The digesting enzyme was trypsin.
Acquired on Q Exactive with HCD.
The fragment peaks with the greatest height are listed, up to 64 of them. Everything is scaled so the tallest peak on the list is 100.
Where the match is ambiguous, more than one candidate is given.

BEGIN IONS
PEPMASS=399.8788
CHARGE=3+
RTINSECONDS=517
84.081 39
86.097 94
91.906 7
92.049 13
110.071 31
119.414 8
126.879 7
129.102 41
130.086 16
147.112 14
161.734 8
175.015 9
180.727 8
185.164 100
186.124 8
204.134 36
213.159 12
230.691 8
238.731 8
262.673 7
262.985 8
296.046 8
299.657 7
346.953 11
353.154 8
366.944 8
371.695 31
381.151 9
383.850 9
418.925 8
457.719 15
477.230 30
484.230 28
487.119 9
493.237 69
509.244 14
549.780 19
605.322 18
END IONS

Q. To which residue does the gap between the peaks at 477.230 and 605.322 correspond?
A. gap=128.092; residue=lysine (K); residue mass=128.095

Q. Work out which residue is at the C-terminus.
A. K (lysine).

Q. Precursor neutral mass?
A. Using (m/z − 1.00728) × 3, the mass is 1196.615 Da.

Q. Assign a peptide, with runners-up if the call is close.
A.
1. VIAGDHKGSEGK, 0.99

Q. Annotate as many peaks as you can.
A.
y1 147.11
y2 204.13
y5 477.23
y6 605.32
y7(2+) 371.70
y9(2+) 457.72
y10(2+) 493.24
y11(2+) 549.78
b2 213.16
y1-H2O 129.10
y1-NH3 130.09
y2-H2O 186.12
y10-H2O(2+) 484.23
a2 185.16
internal-AGDH 381.15
K-NH3 immonium 84.08
L/I immonium 86.10
H immonium 110.07

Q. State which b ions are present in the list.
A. b2.